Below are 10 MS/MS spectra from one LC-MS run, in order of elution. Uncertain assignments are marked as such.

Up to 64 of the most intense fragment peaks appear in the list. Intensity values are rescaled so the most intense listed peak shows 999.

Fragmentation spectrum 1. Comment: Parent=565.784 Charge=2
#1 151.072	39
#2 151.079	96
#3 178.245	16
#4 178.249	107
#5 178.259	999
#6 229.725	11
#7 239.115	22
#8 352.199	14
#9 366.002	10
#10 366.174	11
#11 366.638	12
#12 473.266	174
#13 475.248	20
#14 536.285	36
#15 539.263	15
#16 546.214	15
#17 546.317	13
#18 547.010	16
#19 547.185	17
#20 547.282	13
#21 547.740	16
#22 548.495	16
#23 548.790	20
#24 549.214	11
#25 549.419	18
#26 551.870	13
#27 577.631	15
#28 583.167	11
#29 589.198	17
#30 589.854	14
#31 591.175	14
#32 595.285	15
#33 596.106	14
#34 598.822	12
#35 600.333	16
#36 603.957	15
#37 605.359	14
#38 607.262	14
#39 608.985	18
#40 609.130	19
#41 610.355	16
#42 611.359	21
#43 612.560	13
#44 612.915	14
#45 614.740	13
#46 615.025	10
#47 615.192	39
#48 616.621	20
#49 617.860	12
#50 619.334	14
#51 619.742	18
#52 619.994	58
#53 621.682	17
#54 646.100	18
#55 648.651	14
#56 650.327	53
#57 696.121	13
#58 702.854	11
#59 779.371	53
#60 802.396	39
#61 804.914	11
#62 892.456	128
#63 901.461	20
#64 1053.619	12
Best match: THLENPTRY
Estimated confidence: 0.90
Modified residues: none
Explained intensity: 13%
Backbone bonds with an ion: 5 of 8
Species: Homo sapiens
Stretches of unproven order: T1-H2, P6-R8
Fragment ions: 239.12 = b2 | 352.20 = b3 | 475.25 = b8 2+ | 536.29 = y4 | 595.29 = b5 | 650.33 = y5 | 779.37 = y6 | 892.46 = y7

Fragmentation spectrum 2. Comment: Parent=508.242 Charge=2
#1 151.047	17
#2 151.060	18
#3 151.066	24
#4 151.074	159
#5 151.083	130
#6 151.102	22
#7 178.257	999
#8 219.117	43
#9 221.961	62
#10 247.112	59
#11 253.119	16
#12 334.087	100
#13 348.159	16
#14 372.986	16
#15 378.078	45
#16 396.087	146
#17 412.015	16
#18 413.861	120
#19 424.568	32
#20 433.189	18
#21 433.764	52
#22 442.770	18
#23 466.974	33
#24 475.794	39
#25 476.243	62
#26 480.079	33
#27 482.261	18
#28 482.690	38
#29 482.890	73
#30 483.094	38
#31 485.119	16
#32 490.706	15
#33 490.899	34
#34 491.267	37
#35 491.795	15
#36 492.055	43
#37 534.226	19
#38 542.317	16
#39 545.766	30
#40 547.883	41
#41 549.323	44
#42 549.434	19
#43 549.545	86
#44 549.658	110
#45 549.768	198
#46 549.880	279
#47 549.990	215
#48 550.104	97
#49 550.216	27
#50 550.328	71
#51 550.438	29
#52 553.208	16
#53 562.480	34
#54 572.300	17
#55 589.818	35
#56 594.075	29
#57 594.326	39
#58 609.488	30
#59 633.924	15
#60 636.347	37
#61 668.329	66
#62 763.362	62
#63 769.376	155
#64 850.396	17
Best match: M[+15.9949]VTGETKSF
Estimated confidence: 0.90
Modified residues: oxidation on M1
Explained intensity: 12%
Backbone bonds with an ion: 5 of 8
Species: Homo sapiens
Stretches of unproven order: M1-V2, G4-E5, T6-K7
Fragment ions: 219.12 = a2 | 247.11 = b2 | 253.12 = y2 | 348.16 = b3 | 476.24 = p-CH4SO 2+ | 482.26 = y4 | 534.23 = b5 | 668.33 = y6 | 763.36 = b7 | 769.38 = y7 | 850.40 = b8

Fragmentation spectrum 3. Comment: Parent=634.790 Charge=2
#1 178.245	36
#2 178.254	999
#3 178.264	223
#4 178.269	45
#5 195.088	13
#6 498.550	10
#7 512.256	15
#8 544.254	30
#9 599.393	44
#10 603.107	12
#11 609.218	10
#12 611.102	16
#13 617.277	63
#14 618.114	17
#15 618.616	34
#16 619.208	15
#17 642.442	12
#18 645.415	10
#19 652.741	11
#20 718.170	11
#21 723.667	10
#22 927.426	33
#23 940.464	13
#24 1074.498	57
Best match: GHFENQKVM[+15.9949]Y
Estimated confidence: 0.90
Modified residues: oxidation on M9
Explained intensity: 8%
Backbone bonds with an ion: 4 of 9
Species: Homo sapiens
Stretches of unproven order: G1-H2, E4-V8
Fragment ions: 195.09 = b2 | 544.25 = b9 2+ | 927.43 = y7 | 940.46 = b8 | 1074.50 = y8

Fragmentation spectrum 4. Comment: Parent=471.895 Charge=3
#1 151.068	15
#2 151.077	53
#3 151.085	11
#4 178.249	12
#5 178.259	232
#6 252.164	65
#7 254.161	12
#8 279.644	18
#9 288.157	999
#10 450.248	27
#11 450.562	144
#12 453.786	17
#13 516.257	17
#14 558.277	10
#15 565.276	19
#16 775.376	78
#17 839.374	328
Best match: RRFDPARGM[+15.9949]EY
Estimated confidence: 0.60
Fragment ions: 279.64 = b4-NH3 2+ | 288.16 = b4 2+ | 450.25 = b7 2+ | 450.56 = p-CH4SO 3+ | 516.26 = internal RFDP | 558.28 = b4-NH3 | 775.38 = y7-CH4SO | 839.37 = y7

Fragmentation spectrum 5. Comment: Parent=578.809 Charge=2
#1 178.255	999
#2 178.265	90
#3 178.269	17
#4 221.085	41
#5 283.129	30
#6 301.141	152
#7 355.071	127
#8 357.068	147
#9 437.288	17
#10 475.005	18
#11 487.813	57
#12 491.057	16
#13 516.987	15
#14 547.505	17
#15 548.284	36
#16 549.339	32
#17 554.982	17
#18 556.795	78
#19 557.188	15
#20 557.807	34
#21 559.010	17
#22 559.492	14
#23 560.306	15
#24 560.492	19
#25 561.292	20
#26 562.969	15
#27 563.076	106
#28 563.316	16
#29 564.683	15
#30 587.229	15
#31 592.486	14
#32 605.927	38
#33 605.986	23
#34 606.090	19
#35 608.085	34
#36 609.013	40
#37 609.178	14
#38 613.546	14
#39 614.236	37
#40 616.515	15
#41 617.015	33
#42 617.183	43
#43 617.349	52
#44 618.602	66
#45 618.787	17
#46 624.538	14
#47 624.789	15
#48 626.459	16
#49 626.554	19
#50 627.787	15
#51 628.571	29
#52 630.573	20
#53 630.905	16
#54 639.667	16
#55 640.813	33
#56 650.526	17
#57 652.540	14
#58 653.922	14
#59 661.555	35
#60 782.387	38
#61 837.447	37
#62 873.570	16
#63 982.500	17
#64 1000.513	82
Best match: RYYTPTISR
Estimated confidence: 0.90
Modified residues: none
Explained intensity: 6%
Backbone bonds with an ion: 4 of 8
Species: Homo sapiens
Stretches of unproven order: Y3-T6, I7-S8
Fragment ions: 782.39 = b6 | 837.45 = y7 | 982.50 = b8 | 1000.51 = y8

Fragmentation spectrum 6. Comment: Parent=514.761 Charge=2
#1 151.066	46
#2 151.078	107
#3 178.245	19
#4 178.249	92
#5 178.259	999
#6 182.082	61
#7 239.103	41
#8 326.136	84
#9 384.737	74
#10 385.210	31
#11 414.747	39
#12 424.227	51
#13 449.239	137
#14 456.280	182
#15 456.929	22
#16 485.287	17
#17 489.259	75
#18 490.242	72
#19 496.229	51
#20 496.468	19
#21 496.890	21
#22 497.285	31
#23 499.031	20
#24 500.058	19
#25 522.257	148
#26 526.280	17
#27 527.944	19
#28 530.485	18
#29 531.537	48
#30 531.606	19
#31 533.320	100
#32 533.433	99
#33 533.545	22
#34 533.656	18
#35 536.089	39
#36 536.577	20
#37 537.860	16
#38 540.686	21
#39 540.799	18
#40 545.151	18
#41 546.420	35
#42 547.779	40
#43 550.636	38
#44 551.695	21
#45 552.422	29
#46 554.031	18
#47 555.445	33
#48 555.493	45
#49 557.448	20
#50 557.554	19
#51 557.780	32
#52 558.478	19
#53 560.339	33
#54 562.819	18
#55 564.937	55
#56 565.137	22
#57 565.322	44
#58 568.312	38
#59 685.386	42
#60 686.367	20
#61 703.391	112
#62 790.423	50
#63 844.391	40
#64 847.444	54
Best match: QHQLPVSGY
Estimated confidence: 0.99
Modified residues: none
Explained intensity: 21%
Backbone bonds with an ion: 4 of 8
Species: Homo sapiens
Stretches of unproven order: Q1-L4, P5-V6
Fragment ions: 182.08 = y1 | 239.10 = y2 | 326.14 = y3 | 424.23 = b8 2+ | 489.26 = b4-H2O | 490.24 = b4-NH3 | 522.26 = y5 | 685.39 = b6-H2O | 686.37 = b6-NH3 | 703.39 = b6 | 790.42 = b7 | 847.44 = b8

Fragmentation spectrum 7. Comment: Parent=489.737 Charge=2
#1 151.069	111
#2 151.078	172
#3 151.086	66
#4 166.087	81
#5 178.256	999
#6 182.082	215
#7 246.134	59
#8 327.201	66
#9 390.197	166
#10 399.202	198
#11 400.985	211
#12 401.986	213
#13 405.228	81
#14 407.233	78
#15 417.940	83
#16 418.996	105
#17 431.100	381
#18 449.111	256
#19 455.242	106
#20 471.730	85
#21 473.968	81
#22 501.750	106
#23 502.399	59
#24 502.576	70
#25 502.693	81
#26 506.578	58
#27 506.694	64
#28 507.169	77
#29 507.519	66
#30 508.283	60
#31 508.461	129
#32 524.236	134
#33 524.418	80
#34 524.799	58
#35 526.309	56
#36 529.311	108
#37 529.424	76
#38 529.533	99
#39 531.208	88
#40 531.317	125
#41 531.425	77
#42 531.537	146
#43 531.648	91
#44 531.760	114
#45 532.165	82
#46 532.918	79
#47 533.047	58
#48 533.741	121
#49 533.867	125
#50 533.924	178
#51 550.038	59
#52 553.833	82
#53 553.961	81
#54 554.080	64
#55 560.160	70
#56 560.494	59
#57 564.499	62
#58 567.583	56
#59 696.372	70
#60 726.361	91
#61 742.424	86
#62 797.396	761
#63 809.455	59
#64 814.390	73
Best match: GHIFPSSAY
Estimated confidence: 0.90
Modified residues: none
Explained intensity: 20%
Backbone bonds with an ion: 3 of 8
Species: Homo sapiens
Stretches of unproven order: G1-F4, P5-S7
Fragment ions: 182.08 = y1 | 390.20 = b8-H2O 2+ | 399.20 = b8 2+ | 455.24 = b4 | 524.24 = y5 | 726.36 = b7 | 797.40 = b8

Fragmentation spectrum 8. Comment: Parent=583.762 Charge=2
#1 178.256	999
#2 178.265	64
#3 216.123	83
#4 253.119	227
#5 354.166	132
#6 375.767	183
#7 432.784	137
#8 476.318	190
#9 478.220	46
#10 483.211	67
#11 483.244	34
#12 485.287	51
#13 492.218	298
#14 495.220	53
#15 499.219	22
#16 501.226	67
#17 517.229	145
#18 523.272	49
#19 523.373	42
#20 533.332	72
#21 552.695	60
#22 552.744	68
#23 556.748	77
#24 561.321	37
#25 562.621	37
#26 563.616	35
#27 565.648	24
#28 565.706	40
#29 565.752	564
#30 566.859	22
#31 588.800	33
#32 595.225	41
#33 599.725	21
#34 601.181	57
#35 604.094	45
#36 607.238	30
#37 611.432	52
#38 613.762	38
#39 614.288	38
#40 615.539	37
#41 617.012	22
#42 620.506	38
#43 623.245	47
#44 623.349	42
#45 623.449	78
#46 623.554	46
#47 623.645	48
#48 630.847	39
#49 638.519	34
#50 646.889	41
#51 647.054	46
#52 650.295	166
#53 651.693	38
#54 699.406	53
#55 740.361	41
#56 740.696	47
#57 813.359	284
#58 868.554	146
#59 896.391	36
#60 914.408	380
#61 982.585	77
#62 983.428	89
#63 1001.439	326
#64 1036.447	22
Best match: THTYFYTSF
Estimated confidence: 0.99
Modified residues: none
Explained intensity: 33%
Backbone bonds with an ion: 4 of 8
Species: Homo sapiens
Stretches of unproven order: T1-F5
Fragment ions: 253.12 = y2 | 354.17 = y3 | 492.22 = b8-H2O 2+ | 499.22 = y4-H2O | 501.23 = b8 2+ | 517.23 = y4 | 650.30 = b5 | 813.36 = b6 | 896.39 = b7-H2O | 914.41 = b7 | 983.43 = b8-H2O | 1001.44 = b8

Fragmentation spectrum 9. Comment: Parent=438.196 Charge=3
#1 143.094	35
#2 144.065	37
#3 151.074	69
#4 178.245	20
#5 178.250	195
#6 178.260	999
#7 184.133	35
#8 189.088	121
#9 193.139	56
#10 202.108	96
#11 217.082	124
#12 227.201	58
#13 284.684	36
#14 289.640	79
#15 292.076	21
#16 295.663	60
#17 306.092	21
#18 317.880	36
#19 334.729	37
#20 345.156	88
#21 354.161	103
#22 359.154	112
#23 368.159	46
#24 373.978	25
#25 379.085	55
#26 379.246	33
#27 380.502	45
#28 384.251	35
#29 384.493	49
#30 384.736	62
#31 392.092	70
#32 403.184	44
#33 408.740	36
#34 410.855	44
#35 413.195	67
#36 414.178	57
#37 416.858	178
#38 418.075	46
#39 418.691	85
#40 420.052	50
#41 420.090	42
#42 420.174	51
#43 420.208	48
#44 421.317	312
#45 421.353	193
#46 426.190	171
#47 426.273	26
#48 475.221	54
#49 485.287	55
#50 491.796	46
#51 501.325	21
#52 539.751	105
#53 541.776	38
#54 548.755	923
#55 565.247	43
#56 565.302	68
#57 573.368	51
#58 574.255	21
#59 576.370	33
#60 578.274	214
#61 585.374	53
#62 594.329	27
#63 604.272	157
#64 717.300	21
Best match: DTFHSFFQHF
Estimated confidence: 0.90
Modified residues: none
Explained intensity: 32%
Backbone bonds with an ion: 4 of 9
Species: Homo sapiens
Stretches of unproven order: D1-T2, H4-F6, F7-H9
Fragment ions: 189.09 = a2 | 217.08 = b2 | 289.64 = y4 2+ | 359.15 = b6-H2O 2+ | 368.16 = b6 2+ | 413.20 = y3-H2O | 414.18 = y3-NH3 | 475.22 = y7 2+ | 539.75 = y8-H2O 2+ | 548.76 = y8 2+ | 565.25 = b9-H2O 2+ | 574.26 = b9 2+ | 578.27 = y4 | 717.30 = b6-H2O

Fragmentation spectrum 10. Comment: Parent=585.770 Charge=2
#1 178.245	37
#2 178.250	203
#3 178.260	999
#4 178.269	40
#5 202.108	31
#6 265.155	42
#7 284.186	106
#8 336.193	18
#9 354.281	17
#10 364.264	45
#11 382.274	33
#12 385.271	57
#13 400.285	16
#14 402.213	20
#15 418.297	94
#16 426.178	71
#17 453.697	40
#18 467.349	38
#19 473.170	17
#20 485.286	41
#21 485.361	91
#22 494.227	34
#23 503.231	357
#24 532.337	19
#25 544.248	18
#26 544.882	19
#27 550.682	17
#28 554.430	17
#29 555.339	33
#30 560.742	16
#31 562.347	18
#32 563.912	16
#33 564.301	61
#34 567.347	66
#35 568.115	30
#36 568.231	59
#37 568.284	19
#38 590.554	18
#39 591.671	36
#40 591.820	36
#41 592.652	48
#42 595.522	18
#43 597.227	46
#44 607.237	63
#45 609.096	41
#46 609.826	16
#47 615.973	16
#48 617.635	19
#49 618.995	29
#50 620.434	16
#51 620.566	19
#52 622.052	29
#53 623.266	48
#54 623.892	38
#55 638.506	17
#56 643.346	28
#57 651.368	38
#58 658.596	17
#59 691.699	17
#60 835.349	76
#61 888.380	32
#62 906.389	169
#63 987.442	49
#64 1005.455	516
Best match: ESFNEDIAVF
Estimated confidence: 0.90
Modified residues: none
Explained intensity: 24%
Backbone bonds with an ion: 4 of 9
Species: Homo sapiens
Stretches of unproven order: E1-E5, D6-I7
Fragment ions: 265.16 = y2 | 336.19 = y3 | 564.30 = y5 | 607.24 = b5 | 835.35 = b7 | 888.38 = b8-H2O | 906.39 = b8 | 987.44 = b9-H2O | 1005.46 = b9

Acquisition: The sample originates from Homo sapiens. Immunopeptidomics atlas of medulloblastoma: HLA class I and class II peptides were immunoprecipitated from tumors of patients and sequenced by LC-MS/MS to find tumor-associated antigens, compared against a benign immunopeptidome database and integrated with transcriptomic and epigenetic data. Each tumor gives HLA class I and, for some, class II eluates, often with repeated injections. Tissue lysed in CHAPS buffer; HLA-I (W6/32) and HLA-II (Tü39/L243) immunoaffinity purification, TFA elution, ultrafiltration; some ZipTip C18 desalted, others direct injection; label-free DDA on Orbitrap Fusion Lumos. Recorded for this sample: material: brain tumor tissue; clinical group: medulloblastoma; extract: HLA class I immunoprecipitation (W6/32). The spectra come from peptides that were not subjected to protease digestion. The fragmentation method was CID, and the measurements were made on Orbitrap Fusion Lumos.